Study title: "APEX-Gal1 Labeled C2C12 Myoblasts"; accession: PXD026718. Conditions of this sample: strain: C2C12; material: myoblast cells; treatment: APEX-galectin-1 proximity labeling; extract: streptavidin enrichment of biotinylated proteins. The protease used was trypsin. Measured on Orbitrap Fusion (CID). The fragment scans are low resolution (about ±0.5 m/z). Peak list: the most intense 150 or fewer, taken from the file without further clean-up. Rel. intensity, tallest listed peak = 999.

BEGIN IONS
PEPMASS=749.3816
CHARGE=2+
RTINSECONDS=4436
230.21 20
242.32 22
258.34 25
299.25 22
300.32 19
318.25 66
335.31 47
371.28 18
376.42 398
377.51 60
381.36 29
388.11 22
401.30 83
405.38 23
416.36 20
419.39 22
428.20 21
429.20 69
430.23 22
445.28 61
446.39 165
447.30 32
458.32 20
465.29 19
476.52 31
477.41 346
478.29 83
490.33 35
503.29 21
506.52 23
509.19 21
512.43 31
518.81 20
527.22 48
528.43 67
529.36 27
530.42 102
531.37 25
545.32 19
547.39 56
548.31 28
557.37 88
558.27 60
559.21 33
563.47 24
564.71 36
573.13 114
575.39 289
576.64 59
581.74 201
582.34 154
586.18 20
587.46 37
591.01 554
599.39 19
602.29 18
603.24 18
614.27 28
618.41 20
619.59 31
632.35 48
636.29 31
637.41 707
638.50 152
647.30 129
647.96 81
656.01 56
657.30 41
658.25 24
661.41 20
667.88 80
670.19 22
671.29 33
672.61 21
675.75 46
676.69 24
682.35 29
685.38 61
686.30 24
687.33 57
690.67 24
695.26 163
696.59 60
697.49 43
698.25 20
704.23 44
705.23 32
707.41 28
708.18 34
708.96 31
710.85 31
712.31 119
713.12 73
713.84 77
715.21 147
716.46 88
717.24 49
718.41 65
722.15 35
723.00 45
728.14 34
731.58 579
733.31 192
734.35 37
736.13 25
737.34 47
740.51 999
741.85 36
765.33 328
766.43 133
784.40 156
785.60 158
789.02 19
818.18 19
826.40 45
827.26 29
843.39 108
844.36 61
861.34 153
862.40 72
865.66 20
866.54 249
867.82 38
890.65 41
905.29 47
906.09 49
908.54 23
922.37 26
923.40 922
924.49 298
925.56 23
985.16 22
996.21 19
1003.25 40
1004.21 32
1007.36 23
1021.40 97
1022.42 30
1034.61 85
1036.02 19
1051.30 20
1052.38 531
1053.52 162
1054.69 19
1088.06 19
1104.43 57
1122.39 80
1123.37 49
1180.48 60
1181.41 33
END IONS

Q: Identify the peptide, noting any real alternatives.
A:
1) FGIQEGTQC(cam)TK(tmt), probability 99%

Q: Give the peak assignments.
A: y1 at 376.42, y2 at 477.41, y3 at 637.41, y4 at 765.33, y5 at 866.54, y6 at 923.40, y7 at 1052.38, y8^2 at 591.01, y9^2 at 647.30, b3 at 318.25, b4 at 446.39, b5 at 575.39, b6 at 632.35, b7 at 733.31, b8 at 861.34, b9 at 1021.40, y7-H2O at 1034.61, b4-H2O at 428.20, b4-NH3 at 429.20, b5-H2O at 557.37, b8-H2O at 843.39, prec-H2O^2 at 740.51, y1 M+1 at 377.51, b4-NH3 M+1 at 430.23, b4 M+1 at 447.30, y2 M+1 at 478.29, y3 M+1 at 638.50, b7 M+1 at 734.35, y4 M+1 at 766.43, b8 M+1 at 862.40, y6 M+1 at 924.49, b9 M+1 at 1022.42, y7 M+1 at 1053.52

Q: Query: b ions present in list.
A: b3, b4, b5, b6, b7, b8 and b9.